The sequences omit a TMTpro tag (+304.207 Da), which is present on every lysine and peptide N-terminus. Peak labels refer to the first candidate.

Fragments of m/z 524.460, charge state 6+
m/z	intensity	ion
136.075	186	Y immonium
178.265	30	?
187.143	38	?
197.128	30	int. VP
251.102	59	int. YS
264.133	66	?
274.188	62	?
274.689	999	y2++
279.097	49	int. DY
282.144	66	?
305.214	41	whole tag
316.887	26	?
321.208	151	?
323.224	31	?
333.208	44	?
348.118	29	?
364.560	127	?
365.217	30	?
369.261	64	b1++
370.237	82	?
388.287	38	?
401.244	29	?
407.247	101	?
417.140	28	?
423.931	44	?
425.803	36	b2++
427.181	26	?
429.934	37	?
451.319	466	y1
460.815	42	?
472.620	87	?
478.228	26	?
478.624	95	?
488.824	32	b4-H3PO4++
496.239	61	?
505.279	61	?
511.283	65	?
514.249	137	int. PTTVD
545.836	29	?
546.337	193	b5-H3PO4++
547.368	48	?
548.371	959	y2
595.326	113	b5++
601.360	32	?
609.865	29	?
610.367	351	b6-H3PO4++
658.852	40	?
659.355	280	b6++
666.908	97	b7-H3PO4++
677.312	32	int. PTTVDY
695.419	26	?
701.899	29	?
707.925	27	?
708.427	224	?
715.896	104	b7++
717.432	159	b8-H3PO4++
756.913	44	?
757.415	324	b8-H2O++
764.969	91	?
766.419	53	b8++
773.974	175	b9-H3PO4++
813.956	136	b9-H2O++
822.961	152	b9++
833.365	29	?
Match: KLS(ph)GDQITLPTTVDYSSVPK (fairly high, 95%)
PTMs: phosphorylation on S3; Formula: C119[13C]21H233N26[15N]6O45P; Monoisotopic mass: 3140.7192 Da; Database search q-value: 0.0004; Order not fixed by the main ion series: S3-D5, P10-V18

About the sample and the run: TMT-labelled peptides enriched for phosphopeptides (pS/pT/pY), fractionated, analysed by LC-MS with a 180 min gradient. Sample conditions: fraction: 1. The digestion used trypsin. Fragmentation: HCD.